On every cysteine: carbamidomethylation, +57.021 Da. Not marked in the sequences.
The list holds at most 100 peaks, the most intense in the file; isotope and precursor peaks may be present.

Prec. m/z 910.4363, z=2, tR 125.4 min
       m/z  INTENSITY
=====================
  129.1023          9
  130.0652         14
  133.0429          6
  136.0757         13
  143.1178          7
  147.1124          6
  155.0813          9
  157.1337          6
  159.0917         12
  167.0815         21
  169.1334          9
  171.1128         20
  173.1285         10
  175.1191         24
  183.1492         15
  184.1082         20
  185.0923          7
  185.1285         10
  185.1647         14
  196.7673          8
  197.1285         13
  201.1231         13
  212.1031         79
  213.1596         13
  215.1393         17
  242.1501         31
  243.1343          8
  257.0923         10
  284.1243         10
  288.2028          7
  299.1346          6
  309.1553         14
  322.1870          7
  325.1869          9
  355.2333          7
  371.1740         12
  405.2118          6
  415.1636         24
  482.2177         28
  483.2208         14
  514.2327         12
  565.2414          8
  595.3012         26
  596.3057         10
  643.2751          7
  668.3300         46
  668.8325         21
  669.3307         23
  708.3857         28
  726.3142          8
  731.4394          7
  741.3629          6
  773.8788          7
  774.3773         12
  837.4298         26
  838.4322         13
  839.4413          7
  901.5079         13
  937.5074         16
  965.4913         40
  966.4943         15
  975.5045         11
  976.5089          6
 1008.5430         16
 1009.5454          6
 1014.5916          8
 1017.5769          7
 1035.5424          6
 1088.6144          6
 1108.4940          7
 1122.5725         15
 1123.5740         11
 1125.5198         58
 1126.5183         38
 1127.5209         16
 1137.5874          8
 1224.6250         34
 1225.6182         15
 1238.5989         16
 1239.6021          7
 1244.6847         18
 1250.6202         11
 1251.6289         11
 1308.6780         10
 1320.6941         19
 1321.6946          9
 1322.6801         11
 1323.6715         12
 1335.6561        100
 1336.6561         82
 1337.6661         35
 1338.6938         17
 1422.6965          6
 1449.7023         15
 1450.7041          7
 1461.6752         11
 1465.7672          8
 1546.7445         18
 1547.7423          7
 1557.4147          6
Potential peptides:
* WSPNPLCQEIICFR [99%]
Elemental formula: C81H122N22O22S2 | Precursor error: +1.9 ppm | Share of listed intensity explained: 51% | Backbone bonds with an ion: 12 of 13 | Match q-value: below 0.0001 | Organism: Dicentrarchus labrax | Residues the ladder does not order: W1-S2
Annotation: 175.1191 [y1], 322.1870 [y2], 482.2177 [y3], 595.3012 [y4], 708.3857 [y5], 837.4298 [y6], 965.4913 [y7], 1125.5198 [y8], 1238.5989 [y9], 1335.6561 [y10], 668.3300 [y10++], 1449.7023 [y11], 1546.7445 [y12], 773.8788 [y12++], 371.1740 [b3], 1108.4940 [y8-NH3], 565.2414 [b5-NH3], 299.1346 [int SPN], 309.1553 [int PNP], 325.1869 [int NPL], 741.3629 [int PLCQEI], 133.0429 [Imm-C(cam)], 159.0917 [Imm-W], 483.2208 [y3 isotope], 596.3057 [y4 isotope], 668.8325 [y10++ isotope], 669.3307 [y10++ 2nd isotope], 774.3773 [y12++ isotope], 838.4322 [y6 isotope], 839.4413 [y6 2nd isotope], 966.4943 [y7 isotope], 1126.5183 [y8 isotope], 1127.5209 [y8 2nd isotope], 1239.6021 [y9 isotope], 1336.6561 [y10 isotope], 1337.6661 [y10 2nd isotope], 1450.7041 [y11 isotope], 1547.7423 [y12 isotope]

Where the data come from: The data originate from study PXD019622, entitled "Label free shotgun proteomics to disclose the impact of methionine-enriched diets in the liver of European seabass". The material is from Dicentrarchus labrax. Digestion enzyme: trypsin. The mass spectrometer used for acquisition was Q Exactive.